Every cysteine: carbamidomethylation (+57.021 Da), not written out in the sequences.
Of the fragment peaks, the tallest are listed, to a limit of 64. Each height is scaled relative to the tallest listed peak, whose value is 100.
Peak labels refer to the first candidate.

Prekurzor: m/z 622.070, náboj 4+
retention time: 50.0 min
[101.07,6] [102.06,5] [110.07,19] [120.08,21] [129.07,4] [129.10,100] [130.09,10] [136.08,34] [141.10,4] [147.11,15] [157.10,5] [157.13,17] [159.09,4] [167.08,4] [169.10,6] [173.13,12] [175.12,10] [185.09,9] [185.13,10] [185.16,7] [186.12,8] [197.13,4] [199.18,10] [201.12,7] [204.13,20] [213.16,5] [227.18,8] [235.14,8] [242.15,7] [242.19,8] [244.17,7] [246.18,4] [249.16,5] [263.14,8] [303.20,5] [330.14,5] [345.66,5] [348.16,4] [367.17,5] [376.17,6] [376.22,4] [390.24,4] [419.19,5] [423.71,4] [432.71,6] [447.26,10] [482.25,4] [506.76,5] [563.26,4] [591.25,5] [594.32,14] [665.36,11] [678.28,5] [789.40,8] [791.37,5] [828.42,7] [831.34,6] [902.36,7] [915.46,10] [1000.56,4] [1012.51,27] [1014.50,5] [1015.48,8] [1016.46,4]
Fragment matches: 147.11 is y1 +K | 204.13 is y2 +G | 303.20 is y3 +V | 390.24 is y4 +S | 447.26 is y5 +G | 594.32 is y6 +F | 665.36 is y7 +A | 828.42 is y8 +Y | 915.46 is y9 +S | 1012.51 is y10 +P | 506.76 is y10++ | 129.10 is y1-H2O | 130.09 is y1-NH3 | 186.12 is y2-H2O | 419.19 is a3 | 330.14 is internal PSY-H2O | 348.16 is internal PSY | 376.22 is internal IVY | 102.06 is Imm-E | 110.07 is Imm-H | 120.08 is Imm-F | 136.08 is Imm-Y
First choice: (ac)-M(ox)EKGEHSIVYLKPSYAFGSVGK
Est. probability: 90%
Mods: acetylation on the N-terminus and oxidation on M1; Explained intensity: 56%; Cleavages seen: 10 of 21; From protein: Peptidyl-prolyl cis-trans isomerase FKBP4 (FKBP4, Q02790); Position in protein: 211-232; Protein's organism: Homo sapiens; Neutral mass: 2484.251 Da; Residues whose order the peaks leave open: M1-K12

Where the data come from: Material from Homo sapiens was analysed. The sample: strain: ZR-75-1; material: cultured breast cancer cells; health: breast carcinoma cell line; method: label-free LC-MS/MS, Q Exactive. Cleaved with trypsin. Fragmentation was done with HCD.